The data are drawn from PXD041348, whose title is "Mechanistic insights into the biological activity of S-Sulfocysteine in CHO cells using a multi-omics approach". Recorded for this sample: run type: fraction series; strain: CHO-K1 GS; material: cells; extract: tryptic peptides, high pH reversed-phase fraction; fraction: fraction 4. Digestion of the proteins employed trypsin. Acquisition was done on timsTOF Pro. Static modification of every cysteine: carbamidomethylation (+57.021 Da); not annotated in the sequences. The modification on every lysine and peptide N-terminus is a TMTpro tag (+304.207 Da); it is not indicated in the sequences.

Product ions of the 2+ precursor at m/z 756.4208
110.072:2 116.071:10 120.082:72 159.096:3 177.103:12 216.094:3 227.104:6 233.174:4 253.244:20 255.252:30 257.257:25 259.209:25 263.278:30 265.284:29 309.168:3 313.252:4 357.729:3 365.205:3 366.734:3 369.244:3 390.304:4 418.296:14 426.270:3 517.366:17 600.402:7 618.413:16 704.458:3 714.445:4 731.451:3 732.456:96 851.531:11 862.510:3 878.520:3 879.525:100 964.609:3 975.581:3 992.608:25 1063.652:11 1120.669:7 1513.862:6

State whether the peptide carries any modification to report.
No, nothing to report.

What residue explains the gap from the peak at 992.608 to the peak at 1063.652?
The peaks are 71.044 apart, matching alanine (A) with residue mass 71.037.

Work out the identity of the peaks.
116.071 y1 +P | 418.296 b1 +I | 517.366 b2 +V | 618.413 b3 +T | 732.456 b4 +N | 879.525 b5 +F | 992.608 b6 +L | 1063.652 b7 +A | 1120.669 b8 +G | 227.104 y2-H2O | 600.402 b3-H2O | 714.445 b4-H2O | 975.581 b6-NH3 | 390.304 a1 | 704.458 a4 | 851.531 a5 | 964.609 a6 | 120.082 immonium F

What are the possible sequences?
IVTNFLAGFEP (almost certain, 99%)

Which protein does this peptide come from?
ATP synthase subunit alpha (Atp5f1a, A0A061ICE4), residues 543 to 553; it is shared, with other genes numbering 1.